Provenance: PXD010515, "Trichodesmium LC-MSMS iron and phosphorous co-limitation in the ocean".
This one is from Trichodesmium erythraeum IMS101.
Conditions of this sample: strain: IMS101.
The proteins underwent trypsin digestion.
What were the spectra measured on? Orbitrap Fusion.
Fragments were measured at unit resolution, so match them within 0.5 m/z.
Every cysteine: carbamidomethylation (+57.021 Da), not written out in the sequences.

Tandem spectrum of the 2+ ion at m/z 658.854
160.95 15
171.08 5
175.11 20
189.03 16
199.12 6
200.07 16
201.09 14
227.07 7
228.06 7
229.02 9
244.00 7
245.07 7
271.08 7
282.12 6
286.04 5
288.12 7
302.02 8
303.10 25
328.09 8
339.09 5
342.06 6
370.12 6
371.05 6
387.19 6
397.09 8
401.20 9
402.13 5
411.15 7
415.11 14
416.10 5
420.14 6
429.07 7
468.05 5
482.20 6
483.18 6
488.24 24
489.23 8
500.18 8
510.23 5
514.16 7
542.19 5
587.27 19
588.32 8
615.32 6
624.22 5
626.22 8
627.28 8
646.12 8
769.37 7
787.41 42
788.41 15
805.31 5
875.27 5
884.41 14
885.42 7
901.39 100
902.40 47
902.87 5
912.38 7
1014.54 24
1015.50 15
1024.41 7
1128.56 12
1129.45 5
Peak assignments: 175.11 y1; 288.12 y2; 401.20 y3; 488.24 y4; 587.27 y5; 787.41 y7; 901.39 y8; 1014.54 y9; 1128.56 y10; 189.03 b2; 303.10 b3; 416.10 b4; 271.08 y2-NH3; 769.37 y7-H2O; 884.41 y8-NH3; 171.08 b2-H2O; 286.04 b3-NH3; 160.95 a2; 489.23 y4 iso1; 588.32 y5 iso1; 788.41 y7 iso1; 885.42 y8-NH3 iso1; 902.40 y8 iso1; 1015.50 y9 iso1; 1129.45 y10 iso1
Best hit: GMNINEAVSLIR 99%
Monoisotopic mass: 1315.6918 Da | Matched intensity: 63% | Bond coverage: 9 of 11 | Source protein: Carboxyl-terminal-processing protease (Tery_4518, Q10W72) | Location: 166-177 | Organism: Trichodesmium erythraeum | Neutral mass: 1315.693 Da